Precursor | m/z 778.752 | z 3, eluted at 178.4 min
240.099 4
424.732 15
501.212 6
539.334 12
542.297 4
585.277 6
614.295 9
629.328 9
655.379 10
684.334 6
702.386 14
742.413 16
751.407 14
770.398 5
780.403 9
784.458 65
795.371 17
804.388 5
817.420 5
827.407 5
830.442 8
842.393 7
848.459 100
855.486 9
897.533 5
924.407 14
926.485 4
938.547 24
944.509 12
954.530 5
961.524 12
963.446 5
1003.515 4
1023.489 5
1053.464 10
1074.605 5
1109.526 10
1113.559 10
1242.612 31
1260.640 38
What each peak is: 751.407 is y7, 848.459 is y8, 424.732 is y8(2+), 961.524 is y9, 1074.605 is y10, 1260.640 is b11, 784.458 is y8-64, 830.442 is y8-18, 944.509 is y9-17, 240.099 is b2-18, 501.212 is b4-18, 614.295 is b5-18, 1113.559 is b10-18, 1242.612 is b11-18
First choice: EQFNISLNKGEIIPGSLM[Oxidation]TVK
ID confidence: tentative
Neutral mass: 2333.234 Da

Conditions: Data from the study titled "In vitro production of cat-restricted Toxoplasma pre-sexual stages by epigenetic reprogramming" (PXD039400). The study covers Homo sapiens and Toxoplasma gondii RH. The sample: strain: RH AP2XII-1 mAID / AP2XI-2 mAID; material: infected human foreskin fibroblast cells; genotype: AP2XII-1 and AP2XI-2 conditional double knockdown (auxin-inducible degron); treatment: indole-3-acetic acid (AP2 depletion); time: 48 h; medium: DMEM with 10% fetal bovine serum. The peptides come from proteins digested with trypsin. MS instrument: Q Exactive HF.